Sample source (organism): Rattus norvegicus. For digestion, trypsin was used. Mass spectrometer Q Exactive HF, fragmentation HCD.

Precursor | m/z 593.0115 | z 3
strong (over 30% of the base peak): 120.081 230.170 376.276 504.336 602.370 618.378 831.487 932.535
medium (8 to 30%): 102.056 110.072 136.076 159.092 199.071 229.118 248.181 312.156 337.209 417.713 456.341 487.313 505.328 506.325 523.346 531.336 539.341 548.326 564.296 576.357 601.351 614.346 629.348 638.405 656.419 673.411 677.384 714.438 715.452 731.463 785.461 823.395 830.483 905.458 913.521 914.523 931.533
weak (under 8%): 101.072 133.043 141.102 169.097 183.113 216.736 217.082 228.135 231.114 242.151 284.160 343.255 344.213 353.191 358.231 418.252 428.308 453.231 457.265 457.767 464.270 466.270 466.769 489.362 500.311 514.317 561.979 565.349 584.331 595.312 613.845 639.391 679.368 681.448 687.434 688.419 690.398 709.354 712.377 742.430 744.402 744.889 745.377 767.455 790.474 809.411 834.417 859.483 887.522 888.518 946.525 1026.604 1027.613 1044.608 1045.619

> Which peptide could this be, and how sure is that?
[TMT6plex]-VVLDEFTAPAEK[TMT6plex]
Certainty: very strong

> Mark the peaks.
immonium E (102.06), immonium F (120.08), whole tag (230.17), y4++ (337.21), y1 (376.28), b2 (428.31), y2-H2O (487.31), y3 (576.36), b4-H2O (638.41), b4 (656.42), y4 (673.41), b5-H2O (767.46), b5 (785.46), b6-H2O (914.52), b6 (932.54)